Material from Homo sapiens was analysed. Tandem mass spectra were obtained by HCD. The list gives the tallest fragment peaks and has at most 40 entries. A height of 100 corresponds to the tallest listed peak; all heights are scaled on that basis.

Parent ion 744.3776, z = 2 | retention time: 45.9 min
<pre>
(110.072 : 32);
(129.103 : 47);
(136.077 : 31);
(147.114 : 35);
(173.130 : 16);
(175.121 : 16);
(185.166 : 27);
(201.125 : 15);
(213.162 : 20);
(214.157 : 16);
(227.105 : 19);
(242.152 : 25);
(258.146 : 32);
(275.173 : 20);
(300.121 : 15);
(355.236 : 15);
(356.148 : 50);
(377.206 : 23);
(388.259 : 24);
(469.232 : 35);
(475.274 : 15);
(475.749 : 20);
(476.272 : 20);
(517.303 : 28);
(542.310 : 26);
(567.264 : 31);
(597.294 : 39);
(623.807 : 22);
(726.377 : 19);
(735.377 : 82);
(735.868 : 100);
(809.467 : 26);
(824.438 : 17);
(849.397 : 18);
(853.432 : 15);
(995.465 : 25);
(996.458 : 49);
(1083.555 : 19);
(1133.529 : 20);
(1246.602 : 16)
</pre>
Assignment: QLLHFQ[Deamidated]EDVTEK (prob. 99%)
Elemental formula: C66H102N16O23
Calculated monoisotopic mass: 1486.7304 Da
Mass error: +6.9 ppm
Explained intensity: 56%
Bonds covered: 7 of 11
Protein match: Myosin light chain kinase 3 (MYLK3, Q32MK0)
Species: Homo sapiens
Measured neutral mass: 1486.741 Da
Marked peaks: 147.114 (y1) | 377.206 (y3) | 476.272 (y4) | 849.397 (y7) | 996.458 (y8) | 1133.529 (y9) | 567.264 (y9²⁺) | 1246.602 (y10) | 623.807 (y10²⁺) | 242.152 (b2) | 355.236 (b3) | 129.103 (y1-H2O) | 258.146 (y2-H2O) | 475.274 (b4-NH3) | 214.157 (a2) | 735.377 (prec-H2O²⁺) | 735.868 (prec-NH3²⁺) | 173.130 (int. VT-CO) | 201.125 (int. VT) | 110.072 (H immonium)